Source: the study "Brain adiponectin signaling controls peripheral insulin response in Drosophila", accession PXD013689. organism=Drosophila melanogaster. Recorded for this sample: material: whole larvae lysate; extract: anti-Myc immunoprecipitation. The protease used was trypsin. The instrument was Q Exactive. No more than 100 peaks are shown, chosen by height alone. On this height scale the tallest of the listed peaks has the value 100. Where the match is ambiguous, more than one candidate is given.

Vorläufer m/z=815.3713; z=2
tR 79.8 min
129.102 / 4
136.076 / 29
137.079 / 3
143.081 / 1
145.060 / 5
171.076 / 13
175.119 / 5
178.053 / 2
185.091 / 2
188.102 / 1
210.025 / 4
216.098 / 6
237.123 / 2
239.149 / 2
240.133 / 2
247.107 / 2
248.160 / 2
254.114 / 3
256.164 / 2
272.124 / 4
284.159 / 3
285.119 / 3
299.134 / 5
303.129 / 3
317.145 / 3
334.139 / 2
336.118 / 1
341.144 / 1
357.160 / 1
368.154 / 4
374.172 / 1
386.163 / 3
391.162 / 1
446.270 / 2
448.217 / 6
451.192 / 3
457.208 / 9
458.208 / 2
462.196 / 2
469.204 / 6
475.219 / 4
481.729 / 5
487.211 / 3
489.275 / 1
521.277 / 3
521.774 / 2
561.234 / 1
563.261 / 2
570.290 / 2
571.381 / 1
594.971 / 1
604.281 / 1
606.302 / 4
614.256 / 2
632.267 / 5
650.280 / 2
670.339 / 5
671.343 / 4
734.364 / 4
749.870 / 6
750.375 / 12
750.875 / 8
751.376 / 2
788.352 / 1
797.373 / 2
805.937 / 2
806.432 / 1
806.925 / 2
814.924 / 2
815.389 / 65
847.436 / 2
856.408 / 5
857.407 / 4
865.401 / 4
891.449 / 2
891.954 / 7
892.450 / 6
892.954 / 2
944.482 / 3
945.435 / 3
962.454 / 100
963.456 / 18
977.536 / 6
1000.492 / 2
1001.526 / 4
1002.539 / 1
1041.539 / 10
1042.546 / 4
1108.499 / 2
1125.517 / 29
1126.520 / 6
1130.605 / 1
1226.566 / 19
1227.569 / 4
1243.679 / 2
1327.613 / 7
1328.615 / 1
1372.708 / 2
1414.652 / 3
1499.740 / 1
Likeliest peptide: SGASTTYPMQC(cam)SALR
Conf.: 0.99
PTMs: carbamidomethylation on C11
Theoretical neutral mass: 1628.7287 Da
Mass error: -0.4 ppm
Share of listed intensity explained: 49%
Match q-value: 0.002
Protein's organism: Drosophila melanogaster
What each peak is:
- 136.076: imm(Y)
- 137.079: imm(Y) isotope
- 145.060: b2
- 175.119: y1
- 188.102: a3
- 216.098: b3
- 285.119: b4-H2O
- 303.129: b4
- 317.145: int. GAST
- 357.160: int. PMQ
- 386.163: b5-H2O
- 446.270: y4
- 481.729: y8^2+
- 487.211: b6-H2O
- 563.261: y9^2+
- 606.302: y5
- 650.280: b7-H2O
- 734.364: y6
- 865.401: y7
- 945.435: y8-NH3
- 962.454: y8
- 963.456: y8 isotope
- 1108.499: y9-NH3
- 1125.517: y9
- 1126.520: y9 isotope
- 1226.566: y10
- 1227.569: y10 isotope
- 1327.613: y11
- 1328.615: y11 isotope
- 1414.652: y12